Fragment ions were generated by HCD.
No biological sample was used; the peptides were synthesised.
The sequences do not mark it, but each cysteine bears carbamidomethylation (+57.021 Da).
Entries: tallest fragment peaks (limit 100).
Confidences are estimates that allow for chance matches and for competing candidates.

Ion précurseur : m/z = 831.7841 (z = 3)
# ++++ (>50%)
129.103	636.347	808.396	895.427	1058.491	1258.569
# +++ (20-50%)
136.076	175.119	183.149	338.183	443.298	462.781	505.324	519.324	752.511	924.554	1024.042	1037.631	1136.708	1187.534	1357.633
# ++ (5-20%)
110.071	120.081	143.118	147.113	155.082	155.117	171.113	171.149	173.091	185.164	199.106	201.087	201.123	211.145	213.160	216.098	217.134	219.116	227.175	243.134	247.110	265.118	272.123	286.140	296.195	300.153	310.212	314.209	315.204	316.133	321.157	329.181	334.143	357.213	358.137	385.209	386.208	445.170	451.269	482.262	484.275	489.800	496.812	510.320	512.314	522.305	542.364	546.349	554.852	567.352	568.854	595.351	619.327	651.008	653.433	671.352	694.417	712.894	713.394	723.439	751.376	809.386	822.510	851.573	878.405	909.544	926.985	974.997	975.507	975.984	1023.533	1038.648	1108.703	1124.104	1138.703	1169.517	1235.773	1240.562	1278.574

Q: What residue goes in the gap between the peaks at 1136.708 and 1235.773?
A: Gap: 99.065 | Match: valine (V) | Residue mass: 99.068

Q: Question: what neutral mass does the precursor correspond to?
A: Evaluating 3 × (m/z − 1.00728) gives 2492.330 Da.

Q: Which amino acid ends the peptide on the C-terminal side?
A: Residue: arginine (R).

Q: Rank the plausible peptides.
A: KSVKPLVGDLVVAEYSGDNAIYR
Posterior probability: 99%

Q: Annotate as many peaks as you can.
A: 895.427 is y8; 1058.491 is y9; 636.347 is y5; 1258.569 is y11; 808.396 is y7; 1187.534 is y10; 136.076 is immonium Y; 175.119 is y1; 519.324 is b10^2+; 1136.708 is b11; 1037.631 is b10; 1357.633 is y12; 443.298 is b4; 462.781 is b9^2+; 924.554 is b9; 183.149 is int(PL-CO); 338.183 is y2; 752.511 is b7; 568.854 is b11^2+; 211.145 is int(PL); 482.262 is int(PLVGD); 385.209 is int(LVGD); 522.305 is y4; 286.140 is int(GDL); 171.113 is int(VA); 321.157 is y2-NH3; 310.212 is int(PLV); 315.204 is b3; 272.123 is int(VGD); 751.376 is y6; 201.087 is int(AE); 619.327 is y5-NH3; 451.269 is y3; 653.433 is b6; 143.118 is int(VA-CO); 358.137 is int(GDNA); 1235.773 is b12; 1169.517 is y10-H2O; 1108.703 is a11; 213.160 is int(LV); 300.153 is int(VAE); 185.164 is int(LV-CO); 173.091 is int(AE-CO); 199.106 is b2-NH3; 878.405 is y8-NH3; 510.320 is b10-H2O^2+; 1240.562 is y11-H2O